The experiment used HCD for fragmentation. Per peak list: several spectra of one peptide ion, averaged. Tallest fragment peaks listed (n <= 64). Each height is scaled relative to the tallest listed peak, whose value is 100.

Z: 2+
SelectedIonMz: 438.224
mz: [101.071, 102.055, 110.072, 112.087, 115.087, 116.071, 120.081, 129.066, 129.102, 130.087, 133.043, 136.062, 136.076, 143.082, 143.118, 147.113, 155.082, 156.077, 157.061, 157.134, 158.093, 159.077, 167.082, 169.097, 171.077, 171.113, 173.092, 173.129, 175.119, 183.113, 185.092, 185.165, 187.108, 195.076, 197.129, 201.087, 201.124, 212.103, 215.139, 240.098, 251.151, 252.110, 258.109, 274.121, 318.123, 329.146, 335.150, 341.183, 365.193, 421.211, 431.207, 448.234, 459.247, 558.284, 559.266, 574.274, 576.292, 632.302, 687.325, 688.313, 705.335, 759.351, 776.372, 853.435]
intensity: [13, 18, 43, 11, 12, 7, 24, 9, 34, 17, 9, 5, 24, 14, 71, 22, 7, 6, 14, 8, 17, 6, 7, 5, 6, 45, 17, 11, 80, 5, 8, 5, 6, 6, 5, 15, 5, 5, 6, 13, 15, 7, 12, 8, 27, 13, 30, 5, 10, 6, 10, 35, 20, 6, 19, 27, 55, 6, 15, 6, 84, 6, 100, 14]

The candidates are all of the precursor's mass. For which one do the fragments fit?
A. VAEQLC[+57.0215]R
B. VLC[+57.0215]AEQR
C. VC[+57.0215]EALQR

A = VAEQLC[+57.0215]R. In terms of matched b and y ions, the counts are 7 for A, 2 for B and 2 for C.

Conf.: 99%
Ion assignments: 101.071 -> imm Q | 102.055 -> imm E | 112.087 -> imm R-NH3 | 133.043 -> imm C(cam) | 143.118 -> a2 | 158.093 -> y1-NH3 | 171.113 -> b2 | 173.092 -> int AE-CO | 175.119 -> y1 | 201.087 -> int AE | 240.098 -> int EQ-H2O | 258.109 -> int EQ | 274.121 -> int LC[+57.0215] | 318.123 -> y2-NH3 | 329.146 -> int AEQ | 335.150 -> y2 | 431.207 -> y3-NH3 | 448.234 -> y3 | 558.284 -> y4-H2O | 559.266 -> y4-NH3 | 576.292 -> y4 | 687.325 -> y5-H2O | 688.313 -> y5-NH3 | 705.335 -> y5 | 759.351 -> y6-NH3 | 776.372 -> y6